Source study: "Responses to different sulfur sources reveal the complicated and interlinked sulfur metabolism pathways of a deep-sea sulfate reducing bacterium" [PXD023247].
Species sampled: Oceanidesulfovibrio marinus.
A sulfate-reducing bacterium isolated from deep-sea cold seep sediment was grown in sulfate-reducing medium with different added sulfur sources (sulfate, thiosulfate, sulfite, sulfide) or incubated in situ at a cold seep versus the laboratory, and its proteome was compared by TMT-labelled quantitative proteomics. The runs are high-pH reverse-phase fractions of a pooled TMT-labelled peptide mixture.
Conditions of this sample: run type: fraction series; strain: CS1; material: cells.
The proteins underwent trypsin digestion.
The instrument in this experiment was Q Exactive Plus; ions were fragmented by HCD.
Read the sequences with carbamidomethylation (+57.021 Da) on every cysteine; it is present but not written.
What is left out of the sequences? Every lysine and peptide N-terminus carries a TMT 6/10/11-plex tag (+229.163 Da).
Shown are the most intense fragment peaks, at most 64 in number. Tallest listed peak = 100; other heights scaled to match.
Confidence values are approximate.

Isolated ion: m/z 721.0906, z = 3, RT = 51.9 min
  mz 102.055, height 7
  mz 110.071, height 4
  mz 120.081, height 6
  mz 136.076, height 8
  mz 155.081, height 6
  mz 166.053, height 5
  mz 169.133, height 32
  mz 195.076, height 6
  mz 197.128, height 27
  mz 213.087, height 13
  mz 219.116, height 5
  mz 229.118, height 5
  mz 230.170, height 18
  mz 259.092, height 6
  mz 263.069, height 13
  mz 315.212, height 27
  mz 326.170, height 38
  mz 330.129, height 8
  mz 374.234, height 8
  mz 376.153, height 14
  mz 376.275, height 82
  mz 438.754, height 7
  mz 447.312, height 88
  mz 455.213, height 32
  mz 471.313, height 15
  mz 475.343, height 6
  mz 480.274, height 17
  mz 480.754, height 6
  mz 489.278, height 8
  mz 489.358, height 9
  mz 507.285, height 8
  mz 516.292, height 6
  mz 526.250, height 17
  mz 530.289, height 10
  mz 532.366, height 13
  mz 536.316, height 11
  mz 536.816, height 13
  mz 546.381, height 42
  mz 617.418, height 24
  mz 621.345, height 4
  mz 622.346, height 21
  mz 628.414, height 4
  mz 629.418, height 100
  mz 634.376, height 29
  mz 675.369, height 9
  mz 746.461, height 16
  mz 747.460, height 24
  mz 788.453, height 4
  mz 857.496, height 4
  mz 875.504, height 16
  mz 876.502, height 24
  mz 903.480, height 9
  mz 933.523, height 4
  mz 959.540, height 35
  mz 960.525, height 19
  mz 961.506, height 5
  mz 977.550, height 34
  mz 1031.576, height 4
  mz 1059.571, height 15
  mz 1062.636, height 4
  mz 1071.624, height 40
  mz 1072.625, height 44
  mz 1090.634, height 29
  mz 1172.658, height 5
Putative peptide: AGIYLETIPVEEAVAK 99%
Modified residues: only the fixed ones; Calculated mass: 2160.2448 Da; Mass error: +2.4 ppm; Matched intensity: 66%; Bonds covered: 12 of 15; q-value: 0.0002; Residues the ladder does not order: A1-I3, P9-V10
Labelled peaks:
376.275: y1
447.312: y2
546.381: y3
617.418: y4
746.461: y5
875.504: y6
1071.624: y8
536.316: y8^2
471.313: b3
634.376: b4
747.460: b5
876.502: b6
977.550: b7
1090.634: b8
857.496: y6-H2O
959.540: b7-H2O
1072.625: b8-H2O
1062.636: a8
169.133: internal-PV-CO
197.128: internal-PV
229.118: internal-VE
259.092: internal-EE
326.170: internal-PVE
330.129: internal-EEA
455.213: internal-PVEE
526.250: internal-PVEEA
102.055: imm E
136.076: imm Y
230.170: cleaved tag
536.816: y8^2+i
Another precursor seems to contribute: AGIGM(ox)LDGVLDM(ox)VPGVK, charge 3, m/z 721.41; its peaks: y2 475.343, y3 532.366, y4 629.418, b5 675.369, b6 788.453, b7 903.480, b9 1059.571, b10 1172.658